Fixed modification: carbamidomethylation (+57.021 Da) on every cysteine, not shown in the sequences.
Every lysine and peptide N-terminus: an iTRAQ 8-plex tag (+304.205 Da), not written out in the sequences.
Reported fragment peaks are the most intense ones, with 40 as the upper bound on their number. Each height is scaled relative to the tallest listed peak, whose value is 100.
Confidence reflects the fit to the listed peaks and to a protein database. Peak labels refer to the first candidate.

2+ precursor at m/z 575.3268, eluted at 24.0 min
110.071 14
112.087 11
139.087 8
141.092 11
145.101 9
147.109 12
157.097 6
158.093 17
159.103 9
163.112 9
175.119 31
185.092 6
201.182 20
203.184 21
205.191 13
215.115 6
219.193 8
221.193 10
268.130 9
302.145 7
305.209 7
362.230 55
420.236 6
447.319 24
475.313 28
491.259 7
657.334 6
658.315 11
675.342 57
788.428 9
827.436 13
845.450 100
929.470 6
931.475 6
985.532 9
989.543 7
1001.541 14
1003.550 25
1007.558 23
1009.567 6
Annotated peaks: {"y1 +R": 175.12, "y5": 491.26, "y7 +PS": 675.34, "y8 +L": 788.43, "b1 +G": 362.23, "b2 +L": 475.31, "y1-17": 158.09, "y2-17": 215.12, "y3-17": 302.15, "y7-18": 657.33, "y7-17": 658.32, "a2": 447.32, "imm. R-17": 112.09}
Putative peptide: GLPSTASGR, firm
Mods: only the fixed ones | Mass error: -5.7 ppm | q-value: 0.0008 | Neutral mass: 1148.639 Da | Residues the ladder does not order: P3-S4, T5-G8

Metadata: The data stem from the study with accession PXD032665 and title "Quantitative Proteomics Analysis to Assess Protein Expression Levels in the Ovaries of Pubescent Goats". The sample material stems from Capra hircus. Sample details: strain: Anhui white goat; material: ovary; itraq mix: prepubertal and pubertal ovaries. Protease for the digest: trypsin. The spectra were recorded on Q Exactive HF.